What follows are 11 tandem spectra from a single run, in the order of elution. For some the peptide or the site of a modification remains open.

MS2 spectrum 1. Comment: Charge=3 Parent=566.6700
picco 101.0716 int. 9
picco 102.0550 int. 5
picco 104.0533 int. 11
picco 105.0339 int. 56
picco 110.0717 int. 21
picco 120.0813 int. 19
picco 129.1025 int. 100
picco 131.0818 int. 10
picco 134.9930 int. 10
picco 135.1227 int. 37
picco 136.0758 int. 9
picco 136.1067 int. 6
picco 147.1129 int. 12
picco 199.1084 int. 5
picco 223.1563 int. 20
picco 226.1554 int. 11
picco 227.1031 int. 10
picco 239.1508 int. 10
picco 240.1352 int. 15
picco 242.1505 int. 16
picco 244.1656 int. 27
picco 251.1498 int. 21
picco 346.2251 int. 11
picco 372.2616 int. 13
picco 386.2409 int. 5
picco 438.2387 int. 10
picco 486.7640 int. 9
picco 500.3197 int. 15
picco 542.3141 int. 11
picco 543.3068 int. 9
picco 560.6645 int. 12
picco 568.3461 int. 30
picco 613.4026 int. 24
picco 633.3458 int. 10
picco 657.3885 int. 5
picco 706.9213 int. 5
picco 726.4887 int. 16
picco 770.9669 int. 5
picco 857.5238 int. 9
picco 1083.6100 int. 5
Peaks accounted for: immonium Q at 101.0716 | immonium E at 102.0550 | immonium M at 104.0533 | y1-H2O at 129.1025 | a2 at 131.0818 | y1 at 147.1129 | y2-H2O at 226.1554 | y4-NH3++ at 242.1505 | y2 at 244.1656 | y3 at 372.2616 | b4 at 386.2409 | b9++ at 486.7640 | y4 at 500.3197 | y9++ at 542.3141 | b10++ at 543.3068 | parent-H2O+++ at 560.6645 | y5 at 613.4026 | y6 at 726.4887 | y7 at 857.5238
Candidate sequences:
- GTKVKTPEMIIQKPK, probability 0.99
Mods: none; Chemical formula: C76H136N20O21S; Error: -1.6 ppm; Source protein: Neuroblast differentiation-associated protein AHNAK (AHNAK, Q09666); Neutral mass: 1696.988 Da

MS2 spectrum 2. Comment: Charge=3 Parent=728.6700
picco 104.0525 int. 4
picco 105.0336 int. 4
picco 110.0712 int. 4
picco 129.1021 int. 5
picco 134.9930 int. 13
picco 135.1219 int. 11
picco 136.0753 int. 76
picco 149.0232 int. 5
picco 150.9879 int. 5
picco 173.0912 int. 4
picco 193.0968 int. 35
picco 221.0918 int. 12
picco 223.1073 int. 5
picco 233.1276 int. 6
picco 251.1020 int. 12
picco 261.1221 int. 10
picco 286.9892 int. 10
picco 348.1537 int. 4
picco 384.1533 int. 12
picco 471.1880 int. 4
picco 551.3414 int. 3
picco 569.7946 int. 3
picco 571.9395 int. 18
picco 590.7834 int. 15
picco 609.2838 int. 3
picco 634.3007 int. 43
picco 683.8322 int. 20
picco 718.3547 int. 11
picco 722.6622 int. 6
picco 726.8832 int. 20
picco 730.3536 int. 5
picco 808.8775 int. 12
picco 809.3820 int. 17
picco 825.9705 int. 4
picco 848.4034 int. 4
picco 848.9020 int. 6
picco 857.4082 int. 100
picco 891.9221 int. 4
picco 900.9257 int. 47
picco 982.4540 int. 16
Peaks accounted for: immonium Y at 136.0753 | internal-TA at 173.0912 | a2 at 193.0968 | b2 at 221.0918 | internal-YS-CO at 223.1073 | internal-PY-CO at 233.1276 | internal-YS at 251.1020 | internal-PY at 261.1221 | internal-YSP at 348.1537 | b3 at 384.1533 | b4 at 471.1880 | y13++ at 590.7834 | y14++ at 634.3007 | y15++ at 683.8322 | y16-H2O++ at 718.3547 | parent-H2O+++ at 722.6622 | y17++ at 808.8775 | y17++ isotope at 809.3820 | y18-H2O++ at 848.4034 | y18-NH3++ at 848.9020 | y18++ at 857.4082 | y19-H2O++ at 891.9221 | y19++ at 900.9257 | y20++ at 982.4540
Candidate sequences:
- GYYSPYSVSGSGSTAGSRTGSR, probability 0.90
Mods: none; Chemical formula: C91H138N28O35; Error: +0.1 ppm; Source protein: Plectin (PLEC, Q15149); Neutral mass: 2182.988 Da

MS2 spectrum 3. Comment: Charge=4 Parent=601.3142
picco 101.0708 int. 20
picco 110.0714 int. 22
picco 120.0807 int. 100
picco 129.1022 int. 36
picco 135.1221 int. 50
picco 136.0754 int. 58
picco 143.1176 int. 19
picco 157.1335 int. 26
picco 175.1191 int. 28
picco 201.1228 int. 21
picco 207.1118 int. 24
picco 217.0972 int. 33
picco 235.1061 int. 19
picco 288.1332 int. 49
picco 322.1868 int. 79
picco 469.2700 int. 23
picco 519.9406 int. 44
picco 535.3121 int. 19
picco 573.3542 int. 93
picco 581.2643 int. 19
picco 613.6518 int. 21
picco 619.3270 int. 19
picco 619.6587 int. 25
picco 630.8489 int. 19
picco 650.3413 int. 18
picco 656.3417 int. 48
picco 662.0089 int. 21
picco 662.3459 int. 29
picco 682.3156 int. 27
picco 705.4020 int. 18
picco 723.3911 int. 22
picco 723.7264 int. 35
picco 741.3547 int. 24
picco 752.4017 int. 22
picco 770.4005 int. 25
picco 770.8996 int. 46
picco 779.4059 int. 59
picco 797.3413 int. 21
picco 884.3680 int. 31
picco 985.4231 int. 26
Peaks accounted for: immonium Q at 101.0708 | immonium F at 120.0807 | y1 at 175.1191 | a2 at 207.1118 | b2-H2O at 217.0972 | b2 at 235.1061 | b3-H2O at 288.1332 | y13+++ at 519.9406 | y16+++ at 619.3270 | y16+++ isotope at 619.6587 | y17+++ at 662.0089 | y17+++ isotope at 662.3459 | y19+++ at 723.3911 | y19+++ isotope at 723.7264 | y20+++ at 752.4017 | y13-H2O++ at 770.4005 | y13-NH3++ at 770.8996 | y13++ at 779.4059
Candidate sequences:
- FSALQQAVPTESTDNRRVVQR, probability 0.90
Mods: none; Chemical formula: C101H168N34O34; Error: -7.7 ppm; Source protein: Eukaryotic translation initiation factor 4 gamma 1 (EIF4G1, Q04637); Neutral mass: 2401.228 Da

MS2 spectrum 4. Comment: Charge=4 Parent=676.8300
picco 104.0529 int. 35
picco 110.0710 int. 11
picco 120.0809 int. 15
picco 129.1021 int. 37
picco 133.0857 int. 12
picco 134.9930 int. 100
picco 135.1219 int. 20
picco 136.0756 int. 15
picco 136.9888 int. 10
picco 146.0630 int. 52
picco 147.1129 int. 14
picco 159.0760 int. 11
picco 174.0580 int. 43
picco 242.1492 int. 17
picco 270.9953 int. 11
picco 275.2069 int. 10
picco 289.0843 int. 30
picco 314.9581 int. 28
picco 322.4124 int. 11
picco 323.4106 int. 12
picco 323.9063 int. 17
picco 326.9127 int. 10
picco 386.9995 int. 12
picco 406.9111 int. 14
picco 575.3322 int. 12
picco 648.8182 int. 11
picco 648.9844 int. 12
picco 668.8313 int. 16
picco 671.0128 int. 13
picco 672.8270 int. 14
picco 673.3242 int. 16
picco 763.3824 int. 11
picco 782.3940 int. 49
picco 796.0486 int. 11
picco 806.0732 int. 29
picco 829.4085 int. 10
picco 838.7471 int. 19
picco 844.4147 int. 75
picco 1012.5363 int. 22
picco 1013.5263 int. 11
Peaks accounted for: immonium M at 104.0529 | immonium F at 120.0809 | y1-H2O at 129.1021 | a1 at 146.0630 | y1 at 147.1129 | internal-GT at 159.0760 | b1 at 174.0580 | y2 at 275.2069 | b2 at 289.0843 | y9++ at 575.3322 | y19+++ at 763.3824 | y20+++ at 782.3940 | y21+++ at 806.0732 | y22+++ at 844.4147
Candidate sequences:
- [Acetyl]-MDAGFFRGTSAEQDNRFSNKQKK, probability 0.90
Mods: acetylation on the N-terminus; Chemical formula: C115H178N36O38S; Error: +3.2 ppm; Source protein: Serine/arginine repetitive matrix protein 1 (SRRM1, Q8IYB3); Neutral mass: 2703.291 Da

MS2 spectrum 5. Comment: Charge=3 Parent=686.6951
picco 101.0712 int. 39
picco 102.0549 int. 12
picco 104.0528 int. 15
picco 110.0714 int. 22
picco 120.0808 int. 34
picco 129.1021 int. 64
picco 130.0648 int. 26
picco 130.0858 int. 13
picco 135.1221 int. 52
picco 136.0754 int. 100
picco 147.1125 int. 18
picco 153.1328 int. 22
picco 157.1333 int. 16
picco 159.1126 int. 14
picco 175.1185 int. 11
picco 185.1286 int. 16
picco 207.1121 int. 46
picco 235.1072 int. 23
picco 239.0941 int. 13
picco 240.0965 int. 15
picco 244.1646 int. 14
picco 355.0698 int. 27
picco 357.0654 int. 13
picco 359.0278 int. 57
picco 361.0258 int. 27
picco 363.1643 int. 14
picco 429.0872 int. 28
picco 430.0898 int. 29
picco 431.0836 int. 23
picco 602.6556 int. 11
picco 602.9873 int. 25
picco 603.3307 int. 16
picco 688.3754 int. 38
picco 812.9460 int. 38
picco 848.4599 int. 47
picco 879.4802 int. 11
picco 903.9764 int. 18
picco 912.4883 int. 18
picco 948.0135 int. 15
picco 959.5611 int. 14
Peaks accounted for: immonium Q at 101.0712 | immonium E at 102.0549 | immonium F at 120.0808 | y1-H2O at 129.1021 | y1-NH3 at 130.0858 | immonium Y at 136.0754 | y1 at 147.1125 | a2 at 207.1121 | b2 at 235.1072 | b3 at 363.1643 | y14++ at 812.9460 | y15++ at 848.4599 | y16++ at 912.4883 | y17++ at 948.0135 | y8 at 959.5611
Candidate sequences:
- YAQAGFEGFKTLNRIQSK, probability 0.90
Mods: none; Chemical formula: C93H144N26O27; Error: -2.9 ppm; Source protein: U5 small nuclear ribonucleoprotein 200 kDa helicase (SNRNP200, O75643); Neutral mass: 2057.063 Da

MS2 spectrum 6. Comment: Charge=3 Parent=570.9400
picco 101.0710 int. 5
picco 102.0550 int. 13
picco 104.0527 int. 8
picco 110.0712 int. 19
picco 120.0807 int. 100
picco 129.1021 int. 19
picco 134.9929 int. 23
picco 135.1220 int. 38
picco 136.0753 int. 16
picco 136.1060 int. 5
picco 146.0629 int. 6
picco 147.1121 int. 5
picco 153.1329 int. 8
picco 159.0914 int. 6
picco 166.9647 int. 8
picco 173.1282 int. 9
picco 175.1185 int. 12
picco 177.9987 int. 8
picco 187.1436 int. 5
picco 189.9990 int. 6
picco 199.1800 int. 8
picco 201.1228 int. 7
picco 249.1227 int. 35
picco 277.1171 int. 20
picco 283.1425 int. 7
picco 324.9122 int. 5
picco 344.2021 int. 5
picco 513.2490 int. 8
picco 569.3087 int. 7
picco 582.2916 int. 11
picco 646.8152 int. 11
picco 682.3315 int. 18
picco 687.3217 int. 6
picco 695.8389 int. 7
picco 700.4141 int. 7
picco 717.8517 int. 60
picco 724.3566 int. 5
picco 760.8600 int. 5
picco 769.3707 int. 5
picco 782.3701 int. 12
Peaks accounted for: immonium E at 102.0550 | immonium M at 104.0527 | immonium F at 120.0807 | y1 at 175.1185 | a2 at 249.1227 | b2 at 277.1171 | y10++ at 582.2916 | y11++ at 646.8152 | y12++ at 682.3315 | y13++ at 717.8517 | y14++ at 782.3701
Candidate sequences:
- FEAAETLEEAAMRSR, probability 0.90
Mods: none; Chemical formula: C71H115N21O26S; Error: -3.6 ppm; Source protein: Kinesin light chain 1 (KLC1, Q07866); Neutral mass: 1709.798 Da

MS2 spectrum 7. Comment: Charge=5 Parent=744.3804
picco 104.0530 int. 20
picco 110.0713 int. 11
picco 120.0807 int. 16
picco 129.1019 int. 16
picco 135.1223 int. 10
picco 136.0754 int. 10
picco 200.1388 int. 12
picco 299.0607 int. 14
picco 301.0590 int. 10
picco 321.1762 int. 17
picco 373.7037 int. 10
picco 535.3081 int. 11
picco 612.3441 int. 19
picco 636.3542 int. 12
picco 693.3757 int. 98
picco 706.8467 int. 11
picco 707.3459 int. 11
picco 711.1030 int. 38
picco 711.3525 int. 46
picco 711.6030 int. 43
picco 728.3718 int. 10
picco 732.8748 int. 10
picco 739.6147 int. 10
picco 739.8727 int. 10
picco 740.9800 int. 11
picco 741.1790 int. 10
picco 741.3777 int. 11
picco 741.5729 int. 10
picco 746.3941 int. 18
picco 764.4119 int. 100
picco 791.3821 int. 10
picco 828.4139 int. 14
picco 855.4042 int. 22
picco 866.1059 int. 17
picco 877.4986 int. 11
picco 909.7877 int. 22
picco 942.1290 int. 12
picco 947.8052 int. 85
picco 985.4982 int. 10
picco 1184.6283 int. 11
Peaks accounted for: immonium M at 104.0530 | immonium H at 110.0713 | immonium F at 120.0807 | y1-H2O at 129.1019 | y3 at 321.1762 | y8-H2O++ at 373.7037 | y5 at 535.3081 | b6 at 612.3441 | y6 at 636.3542 | y7 at 693.3757 | y14++ at 739.8727 | parent-NH3^5 at 740.9800 | parent-NH3^5 isotope at 741.1790 | parent-NH3^5 2nd isotope at 741.3777 | parent-NH3^5 3rd isotope at 741.5729 | y8-H2O at 746.3941 | y8 at 764.4119 | b23+++ at 828.4139 | b17++ at 855.4042 | b24+++ at 866.1059 | y9 at 877.4986 | b25+++ at 909.7877 | b26+++ at 947.8052 | b27+++ at 985.4982 | b12 at 1184.6283
Candidate sequences:
- AAREALLSSAVDHGSDEVKFRQDLMNIAGTTLSSK, probability 0.90
Mods: none; Chemical formula: C157H261N47O55S; Error: -3.6 ppm; Source protein: T-complex protein 1 subunit beta (CCT2, P78371); Neutral mass: 3716.866 Da

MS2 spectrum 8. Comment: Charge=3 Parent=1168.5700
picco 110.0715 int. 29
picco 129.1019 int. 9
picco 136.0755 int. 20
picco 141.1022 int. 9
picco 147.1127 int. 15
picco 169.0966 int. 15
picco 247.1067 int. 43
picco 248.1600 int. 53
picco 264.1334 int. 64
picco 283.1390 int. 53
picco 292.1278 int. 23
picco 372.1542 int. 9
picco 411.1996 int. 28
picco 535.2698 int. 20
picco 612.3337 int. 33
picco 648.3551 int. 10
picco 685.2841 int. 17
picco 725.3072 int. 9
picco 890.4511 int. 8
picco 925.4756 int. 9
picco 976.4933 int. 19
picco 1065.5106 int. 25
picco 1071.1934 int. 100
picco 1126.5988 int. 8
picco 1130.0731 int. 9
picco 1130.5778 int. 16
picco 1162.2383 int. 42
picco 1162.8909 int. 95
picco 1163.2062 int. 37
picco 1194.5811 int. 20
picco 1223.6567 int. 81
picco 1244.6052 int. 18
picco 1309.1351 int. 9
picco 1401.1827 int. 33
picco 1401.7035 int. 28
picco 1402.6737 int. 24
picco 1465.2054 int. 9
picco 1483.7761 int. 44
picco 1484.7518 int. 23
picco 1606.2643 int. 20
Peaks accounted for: immonium H at 110.0715 | y1-H2O at 129.1019 | immonium Y at 136.0755 | internal-PA-CO at 141.1022 | y1 at 147.1127 | internal-PA at 169.0966 | y2 at 248.1600 | a2 at 264.1334 | internal-PAN at 283.1390 | b2 at 292.1278 | b3-NH3 at 372.1542 | internal-PANQ at 411.1996 | y5 at 535.2698 | y13++ at 612.3337 | y6 at 648.3551 | b6-NH3 at 685.2841 | y19++ at 925.4756 | y31+++ at 1071.1934 | y12 at 1126.5988 | y22++ at 1130.0731 | y22++ isotope at 1130.5778 | parent-H2O+++ at 1162.2383 | y23++ at 1194.5811 | y13 at 1223.6567 | y27++ at 1401.1827 | y28++ at 1465.2054 | y15 at 1483.7761 | y31++ at 1606.2643
Candidate sequences:
- QYPANQGQEVEYFVAGTHPYPPGPGVALTADTK isolated at M+1, probability 0.90
Mods: none; Chemical formula: C159H232N40O50; Source protein: Pleiotropic regulator 1 (PLRG1, O43660); Neutral mass: 3502.688 Da (M+1 peak)

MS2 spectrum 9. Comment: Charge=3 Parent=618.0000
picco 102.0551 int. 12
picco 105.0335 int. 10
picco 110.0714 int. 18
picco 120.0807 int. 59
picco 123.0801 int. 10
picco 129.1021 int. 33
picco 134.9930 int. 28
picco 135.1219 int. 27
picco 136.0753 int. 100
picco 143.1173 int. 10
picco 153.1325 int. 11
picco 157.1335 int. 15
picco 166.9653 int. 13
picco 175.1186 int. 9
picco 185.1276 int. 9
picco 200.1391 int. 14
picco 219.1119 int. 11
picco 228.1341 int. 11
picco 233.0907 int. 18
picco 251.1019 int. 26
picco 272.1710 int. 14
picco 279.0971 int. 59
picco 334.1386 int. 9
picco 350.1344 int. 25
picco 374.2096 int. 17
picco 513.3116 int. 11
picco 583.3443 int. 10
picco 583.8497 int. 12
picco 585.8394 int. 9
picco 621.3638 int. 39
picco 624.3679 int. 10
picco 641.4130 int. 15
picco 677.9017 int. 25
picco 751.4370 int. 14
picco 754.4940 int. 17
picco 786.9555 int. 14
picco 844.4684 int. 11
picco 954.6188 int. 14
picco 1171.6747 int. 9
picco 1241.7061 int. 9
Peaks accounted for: immonium E at 102.0551 | immonium F at 120.0807 | immonium Y at 136.0753 | internal-LA-CO at 157.1335 | y1 at 175.1186 | internal-LA at 185.1276 | internal-AF at 219.1119 | a2 at 251.1019 | y2 at 272.1710 | b2 at 279.0971 | internal-DAF at 334.1386 | b3 at 350.1344 | y4 at 513.3116 | y10++ at 585.8394 | y11++ at 621.3638 | y5 at 641.4130 | y12++ at 677.9017 | y13++ at 751.4370 | y6 at 754.4940 | y14++ at 786.9555 | y15++ at 844.4684 | y8 at 954.6188 | y11 at 1241.7061
Candidate sequences:
- YDAFLASESLIKQIPR isolated at M+1, probability 0.90
Mods: none; Chemical formula: C85H135N21O25; Source protein: Large ribosomal subunit protein uL1 (RPL10A, P62906); Neutral mass: 1850.978 Da (M+1 peak)

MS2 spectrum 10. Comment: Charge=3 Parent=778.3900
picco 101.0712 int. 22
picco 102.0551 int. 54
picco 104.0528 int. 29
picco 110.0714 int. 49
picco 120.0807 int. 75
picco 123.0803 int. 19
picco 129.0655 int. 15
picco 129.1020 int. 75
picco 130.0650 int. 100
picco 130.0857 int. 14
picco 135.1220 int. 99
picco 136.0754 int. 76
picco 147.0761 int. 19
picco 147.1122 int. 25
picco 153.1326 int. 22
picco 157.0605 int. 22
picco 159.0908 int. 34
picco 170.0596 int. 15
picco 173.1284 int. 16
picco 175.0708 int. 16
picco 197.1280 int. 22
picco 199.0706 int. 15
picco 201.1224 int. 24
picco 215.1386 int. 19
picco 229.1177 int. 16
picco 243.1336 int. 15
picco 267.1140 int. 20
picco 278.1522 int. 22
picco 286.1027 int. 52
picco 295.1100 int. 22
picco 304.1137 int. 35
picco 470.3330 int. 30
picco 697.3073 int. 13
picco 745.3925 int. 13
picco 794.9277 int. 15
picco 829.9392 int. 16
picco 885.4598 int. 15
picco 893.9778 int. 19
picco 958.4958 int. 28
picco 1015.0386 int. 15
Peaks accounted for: immonium Q at 101.0712 | immonium E at 102.0551 | immonium M at 104.0528 | y1-H2O at 129.1020 | y1-NH3 at 130.0857 | a2 at 147.0761 | y1 at 147.1122 | b2-H2O at 157.0605 | b2 at 175.0708 | y2 at 278.1522 | b3-H2O at 286.1027 | b3 at 304.1137 | y15++ at 829.9392 | y16-NH3++ at 885.4598 | y16++ at 893.9778 | y17++ at 958.4958 | y18++ at 1015.0386
Candidate sequences:
- SSEIEQAVQSLDRNGVDLLMK isolated at M+1, probability 0.80
- SSEIEQAVQSLDRN[Deamidated]GVDLLMK, probability 0.10
Source protein: Actin-related protein 2/3 complex subunit 5-like protein (ARPC5L, Q9BPX5); Neutral mass: 2332.148 Da (M+1 peak)

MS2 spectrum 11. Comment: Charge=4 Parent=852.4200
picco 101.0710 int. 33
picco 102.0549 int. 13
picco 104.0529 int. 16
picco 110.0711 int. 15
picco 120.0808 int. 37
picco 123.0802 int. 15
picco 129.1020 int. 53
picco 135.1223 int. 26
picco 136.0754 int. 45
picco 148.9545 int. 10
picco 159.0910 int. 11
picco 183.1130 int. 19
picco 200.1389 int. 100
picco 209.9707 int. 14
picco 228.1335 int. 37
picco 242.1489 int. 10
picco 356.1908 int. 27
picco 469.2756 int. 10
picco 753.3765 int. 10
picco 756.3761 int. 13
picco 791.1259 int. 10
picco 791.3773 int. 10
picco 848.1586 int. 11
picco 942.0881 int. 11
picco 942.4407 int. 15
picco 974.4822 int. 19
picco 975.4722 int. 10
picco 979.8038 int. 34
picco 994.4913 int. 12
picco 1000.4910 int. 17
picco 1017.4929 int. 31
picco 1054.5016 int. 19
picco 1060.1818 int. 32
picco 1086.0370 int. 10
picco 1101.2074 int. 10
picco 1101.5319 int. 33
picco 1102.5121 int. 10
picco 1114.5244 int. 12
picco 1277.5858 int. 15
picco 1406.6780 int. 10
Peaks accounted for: immonium Q at 101.0710 | immonium E at 102.0549 | immonium M at 104.0529 | y1-H2O at 129.1020 | immonium Y at 136.0754 | a2 at 200.1389 | b2 at 228.1335 | internal-LQ at 242.1489 | b3 at 356.1908 | b4 at 469.2756 | b16-H2O++ at 942.4407 | y16++ at 974.4822 | y24+++ at 979.8038 | y8 at 1000.4910 | y25+++ at 1017.4929 | y26+++ at 1060.1818 | y9 at 1114.5244 | y10 at 1277.5858
Candidate sequences:
- NLQLLMDRVDEMSQDIVKYNTYMRNTSK isolated at M+1, probability 0.90
Mods: none; Chemical formula: C144H237N41O48S3; Source protein: Eukaryotic translation initiation factor 3 subunit H (EIF3H, O15372); Neutral mass: 3405.651 Da (M+1 peak)

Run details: Species of origin: Homo sapiens. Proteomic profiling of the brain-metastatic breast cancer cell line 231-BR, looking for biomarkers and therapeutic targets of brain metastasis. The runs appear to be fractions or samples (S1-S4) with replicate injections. The peptides result from digestion with trypsin. Note that fragmentation was by HCD.